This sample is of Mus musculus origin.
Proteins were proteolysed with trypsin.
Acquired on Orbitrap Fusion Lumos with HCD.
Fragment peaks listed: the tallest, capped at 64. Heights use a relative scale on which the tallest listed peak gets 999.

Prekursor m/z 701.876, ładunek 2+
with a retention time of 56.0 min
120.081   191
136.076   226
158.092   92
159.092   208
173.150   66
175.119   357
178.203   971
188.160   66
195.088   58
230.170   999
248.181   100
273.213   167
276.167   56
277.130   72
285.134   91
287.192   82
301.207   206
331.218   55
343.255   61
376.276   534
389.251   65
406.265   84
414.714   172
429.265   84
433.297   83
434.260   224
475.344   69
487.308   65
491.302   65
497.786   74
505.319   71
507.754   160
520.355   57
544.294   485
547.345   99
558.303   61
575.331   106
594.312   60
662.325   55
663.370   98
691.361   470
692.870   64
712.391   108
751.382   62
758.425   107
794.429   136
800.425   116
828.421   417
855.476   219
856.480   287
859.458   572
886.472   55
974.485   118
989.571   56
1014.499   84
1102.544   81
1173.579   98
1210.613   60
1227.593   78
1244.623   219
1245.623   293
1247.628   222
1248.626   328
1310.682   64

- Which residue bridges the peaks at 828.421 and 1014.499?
  The gap amounts to 186.078; the matching residue is tryptophan (W) at residue mass 186.079.

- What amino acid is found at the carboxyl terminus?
  R, that is, arginine.

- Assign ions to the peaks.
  [(120.081, "F immonium"), (158.092, "y1-17"), (159.092, "W immonium"), (175.119, "y1"), (230.170, "intact tag"), (273.213, "a1"), (276.167, "y2"), (301.207, "b1"), (389.251, "y3"), (414.714, "b5(2+)"), (429.265, "b2"), (507.754, "b6(2+)"), (544.294, "b3"), (558.303, "y4-17"), (575.331, "y4"), (663.370, "a4"), (691.361, "b4"), (692.870, "parent-18(2+)"), (712.391, "y5"), (800.425, "a5"), (828.421, "b5"), (859.458, "y6"), (974.485, "y7"), (1014.499, "b6"), (1102.544, "y8"), (1210.613, "b8-18")]

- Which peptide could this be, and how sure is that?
  (+229.16)-AQDFHWLTR, probability 99%

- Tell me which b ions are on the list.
  b1, b2, b3, b4, b5 and b6.